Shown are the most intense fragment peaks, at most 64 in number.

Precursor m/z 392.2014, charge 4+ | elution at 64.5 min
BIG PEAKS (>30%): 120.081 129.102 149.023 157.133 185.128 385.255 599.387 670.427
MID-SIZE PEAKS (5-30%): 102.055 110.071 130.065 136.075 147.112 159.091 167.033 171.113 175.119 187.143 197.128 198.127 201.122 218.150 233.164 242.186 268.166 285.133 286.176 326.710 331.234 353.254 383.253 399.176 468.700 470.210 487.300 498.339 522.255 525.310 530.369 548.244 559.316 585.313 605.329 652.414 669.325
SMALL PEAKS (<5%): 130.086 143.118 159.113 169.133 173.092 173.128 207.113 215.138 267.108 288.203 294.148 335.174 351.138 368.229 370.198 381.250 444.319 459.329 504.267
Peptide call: FHNAAEHEWLLKA
How sure: 0.99
Elemental formula: C73H104N20O19; Calculated monoisotopic mass: 1564.7787 Da; Backbone bonds with an ion: 7 of 12; Neutral mass: 1564.776 Da; Order not fixed by the main ion series: F1-H2, A5-E8, K12-A13
Marked peaks: y2 (218.150); y3 (331.234); y4 (444.319); b2 (285.133); b3 (399.176); b4 (470.210); b8²⁺ (468.700); y2-NH3 (201.122); y8-H2O²⁺ (504.267); imm. E (102.055); imm. H (110.071); imm. F (120.081); imm. W (159.091)

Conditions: Digestion protease: trypsin. The fragmentation method was HCD, and the measurements were made on Orbitrap Exploris 480.